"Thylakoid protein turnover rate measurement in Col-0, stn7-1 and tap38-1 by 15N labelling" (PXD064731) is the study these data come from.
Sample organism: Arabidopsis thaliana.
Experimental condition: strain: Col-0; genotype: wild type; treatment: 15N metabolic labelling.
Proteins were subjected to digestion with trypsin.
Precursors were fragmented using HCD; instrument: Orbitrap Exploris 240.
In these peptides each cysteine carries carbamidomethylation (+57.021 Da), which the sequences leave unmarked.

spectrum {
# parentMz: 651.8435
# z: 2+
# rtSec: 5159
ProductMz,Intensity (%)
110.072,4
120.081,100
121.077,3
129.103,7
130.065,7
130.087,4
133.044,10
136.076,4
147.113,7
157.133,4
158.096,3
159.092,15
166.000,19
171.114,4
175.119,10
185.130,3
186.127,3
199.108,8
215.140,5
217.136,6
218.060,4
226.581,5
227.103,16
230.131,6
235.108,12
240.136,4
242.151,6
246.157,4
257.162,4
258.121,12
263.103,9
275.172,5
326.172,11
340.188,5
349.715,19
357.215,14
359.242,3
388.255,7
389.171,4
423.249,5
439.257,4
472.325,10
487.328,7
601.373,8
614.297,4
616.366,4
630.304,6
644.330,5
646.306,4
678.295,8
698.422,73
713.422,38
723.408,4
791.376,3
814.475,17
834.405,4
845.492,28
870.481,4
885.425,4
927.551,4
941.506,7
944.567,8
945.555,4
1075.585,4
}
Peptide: DFVAFLSAFSAK [0.80] / other [0.20]
Observed mass: 1301.672 Da
Labelled peaks: 147.113 -> y1; 723.408 -> y7; 870.481 -> y8; 941.506 -> y9; 263.103 -> b2; 129.103 -> y1-H2O; 130.087 -> y1-NH3; 235.108 -> a2; 120.081 -> imm F